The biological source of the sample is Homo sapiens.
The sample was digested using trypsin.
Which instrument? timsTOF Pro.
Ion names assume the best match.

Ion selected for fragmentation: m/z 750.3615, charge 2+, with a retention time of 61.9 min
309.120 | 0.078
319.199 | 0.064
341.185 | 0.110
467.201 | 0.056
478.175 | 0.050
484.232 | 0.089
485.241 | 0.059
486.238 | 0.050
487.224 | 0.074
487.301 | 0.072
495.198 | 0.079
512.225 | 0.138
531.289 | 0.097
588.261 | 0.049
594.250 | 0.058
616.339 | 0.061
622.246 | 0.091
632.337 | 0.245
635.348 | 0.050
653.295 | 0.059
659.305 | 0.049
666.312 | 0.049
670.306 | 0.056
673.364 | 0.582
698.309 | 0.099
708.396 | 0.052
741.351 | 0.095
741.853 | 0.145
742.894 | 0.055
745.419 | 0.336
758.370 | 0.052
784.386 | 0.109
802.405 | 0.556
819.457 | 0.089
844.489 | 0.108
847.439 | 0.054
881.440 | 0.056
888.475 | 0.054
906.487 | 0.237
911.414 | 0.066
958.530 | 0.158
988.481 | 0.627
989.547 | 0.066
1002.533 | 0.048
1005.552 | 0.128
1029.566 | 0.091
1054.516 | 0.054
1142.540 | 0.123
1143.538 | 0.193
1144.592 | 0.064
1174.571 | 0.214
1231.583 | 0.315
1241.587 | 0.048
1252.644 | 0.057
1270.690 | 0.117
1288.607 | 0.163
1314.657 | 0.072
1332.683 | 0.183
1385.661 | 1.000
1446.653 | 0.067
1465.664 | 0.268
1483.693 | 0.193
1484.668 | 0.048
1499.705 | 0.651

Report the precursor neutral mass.
The m/z less the proton mass (1.00728), all multiplied by 2, is 1498.708 Da.

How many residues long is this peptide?
A total of 13 residues.

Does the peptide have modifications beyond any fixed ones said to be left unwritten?
No reportable modification.

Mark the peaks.
487.30 → y4
616.34 → y5
673.36 → y6
802.41 → y7
988.48 → y8
1174.57 → y9
1231.58 → y10
1288.61 → y11
1385.66 → y12
512.23 → b5
698.31 → b6
784.39 → y7-H2O
486.24 → y8-NH3++
309.12 → b4-NH3
495.20 → b5-NH3
484.23 → a5
670.31 → a6
741.35 → precursor-H2O++
1499.71 → precursor
741.85 → precursor-H2O++ isotope

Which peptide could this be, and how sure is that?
{"NPGGWWEGELQAR": 0.99}

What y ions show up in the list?
y4, y5, y6, y7, y8, y9, y10, y11 and y12.

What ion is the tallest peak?
m/z 1385.661 represents y12, namely the last 12 residues (PGGWWEGELQAR), charge 1+.

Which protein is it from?
Intersectin-1 (ITSN1, Q15811), residues 1107 to 1119.

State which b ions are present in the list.
b5 and b6.